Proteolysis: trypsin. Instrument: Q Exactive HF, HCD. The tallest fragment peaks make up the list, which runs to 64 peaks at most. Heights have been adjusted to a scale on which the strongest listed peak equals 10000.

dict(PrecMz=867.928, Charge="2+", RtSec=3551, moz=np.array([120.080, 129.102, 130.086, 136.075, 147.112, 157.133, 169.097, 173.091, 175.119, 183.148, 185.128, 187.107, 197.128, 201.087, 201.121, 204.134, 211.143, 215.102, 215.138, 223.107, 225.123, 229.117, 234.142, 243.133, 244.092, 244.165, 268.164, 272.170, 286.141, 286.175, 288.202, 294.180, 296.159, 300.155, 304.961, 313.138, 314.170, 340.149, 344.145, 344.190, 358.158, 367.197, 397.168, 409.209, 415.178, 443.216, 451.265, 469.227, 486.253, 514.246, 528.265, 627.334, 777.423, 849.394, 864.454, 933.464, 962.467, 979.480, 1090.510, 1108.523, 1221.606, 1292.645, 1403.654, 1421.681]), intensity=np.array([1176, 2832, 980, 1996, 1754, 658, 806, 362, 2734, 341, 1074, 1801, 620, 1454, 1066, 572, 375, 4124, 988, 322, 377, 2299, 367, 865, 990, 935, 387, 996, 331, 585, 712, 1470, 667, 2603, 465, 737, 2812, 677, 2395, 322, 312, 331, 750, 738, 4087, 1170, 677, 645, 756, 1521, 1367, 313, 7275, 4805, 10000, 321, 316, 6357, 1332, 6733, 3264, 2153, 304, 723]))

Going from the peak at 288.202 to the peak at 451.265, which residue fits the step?
With a residue mass of 163.063, tyrosine (Y) matches the gap of 163.063.

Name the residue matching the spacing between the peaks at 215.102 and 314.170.
A residue mass of 99.068, that of valine (V), matches the observed gap of 99.068.

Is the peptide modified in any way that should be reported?
Yes, as follows: deamidation on N8.

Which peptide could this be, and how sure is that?
1. VDVEALEN(+0.98)SPGATYIR, 99%

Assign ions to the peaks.
136.08 is imm Y | 157.13 is int(AL-CO) | 173.09 is int(AT) | 175.12 is y1 | 185.13 is int(AL) | 187.11 is a2 | 201.09 is int(EA) | 201.12 is int(VE-CO) | 215.10 is b2 | 215.14 is int(LE-CO) | 225.12 is int(LE-H2O) | 229.12 is int(VE) | 243.13 is int(LE) | 286.18 is a3 | 288.20 is y2 | 296.16 is b3-H2O | 300.16 is int(VEA) | 314.17 is b3 | 340.15 is int(LEN(+0.98)-H2O) | 344.15 is int(DVE) | 358.16 is int(LEN(+0.98)) | 415.18 is int(DVEA) | 443.22 is b4 | 451.27 is y3 | 486.25 is a5 | 514.25 is b5 | 627.33 is b6 | 777.42 is y7 | 864.45 is y8 | 979.48 is y9 | 1090.51 is y10-H2O | 1108.52 is y10 | 1221.61 is y11 | 1292.65 is y12 | 1421.68 is y13

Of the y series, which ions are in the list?
y1, y2, y3, y7, y8, y9, y10, y11, y12 and y13.

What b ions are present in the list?
b2, b3, b4, b5 and b6.

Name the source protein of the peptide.
Signal recognition particle subunit SRP72 (Srp72, F8VQC1), residues 516 to 531.

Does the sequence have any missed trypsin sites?
No missed sites.